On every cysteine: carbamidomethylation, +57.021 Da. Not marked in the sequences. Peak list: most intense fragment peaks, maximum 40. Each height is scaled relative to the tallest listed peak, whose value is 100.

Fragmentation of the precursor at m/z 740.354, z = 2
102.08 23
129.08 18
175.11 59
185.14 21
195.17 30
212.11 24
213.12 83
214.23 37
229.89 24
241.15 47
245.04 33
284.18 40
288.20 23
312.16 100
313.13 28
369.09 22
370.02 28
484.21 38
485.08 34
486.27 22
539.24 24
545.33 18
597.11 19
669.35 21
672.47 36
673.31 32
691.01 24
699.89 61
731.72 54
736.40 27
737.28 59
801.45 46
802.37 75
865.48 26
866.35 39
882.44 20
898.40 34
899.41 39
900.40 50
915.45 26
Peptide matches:
#1 QEEDLETM[Oxidation]TVLR (fairly confident)
Bonds covered: 4 of 11
Peak identities: y1 at 175.11, b2-NH3 at 241.15, y2 at 288.20, b3-NH3 at 370.02, b4-H2O at 484.21, b5-H2O at 597.11, precursor-H2O 2+ at 731.72, y6 at 736.40, y7 at 865.48

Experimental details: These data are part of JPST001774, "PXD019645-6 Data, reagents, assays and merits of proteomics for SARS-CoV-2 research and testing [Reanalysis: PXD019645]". The proteins underwent trypsin digestion. Run on Orbitrap Fusion Lumos. MS2 resolution: low (0.5 m/z tolerance).